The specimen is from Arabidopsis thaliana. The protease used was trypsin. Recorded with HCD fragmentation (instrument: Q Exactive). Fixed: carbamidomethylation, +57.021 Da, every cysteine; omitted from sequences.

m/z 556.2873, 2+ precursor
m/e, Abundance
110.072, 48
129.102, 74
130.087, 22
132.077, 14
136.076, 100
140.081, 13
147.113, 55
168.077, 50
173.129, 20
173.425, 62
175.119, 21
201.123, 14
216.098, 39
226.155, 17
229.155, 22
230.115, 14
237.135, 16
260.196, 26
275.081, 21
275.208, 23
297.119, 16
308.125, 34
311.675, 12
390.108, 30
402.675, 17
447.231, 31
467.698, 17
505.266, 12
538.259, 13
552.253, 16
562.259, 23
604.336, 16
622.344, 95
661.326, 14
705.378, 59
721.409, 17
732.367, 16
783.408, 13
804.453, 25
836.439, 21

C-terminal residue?
Lysine [K].

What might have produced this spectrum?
{"SGYVTVDDKK": "99%"}

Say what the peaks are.
Imm-Y 136.08 | y(1)-H2O+ 129.10 | y(6)+ 705.38 | y(1)+ 147.11 | b(3)+ 308.13 | y(7)+ 804.45 | y(2)+ 275.21 | y(1)-NH3+ 130.09 | y(5)+ 604.34 | y(4)+ 505.27

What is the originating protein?
Serine carboxypeptidase-like 45 (SCPL45, Q93Y09), residues 47 to 56 (not unique: other genes encoding it, 2).

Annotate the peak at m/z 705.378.
The peak at m/z 705.378 comes from y(6)+, that is, the last 6 residues (TVDDKK), charge 1+.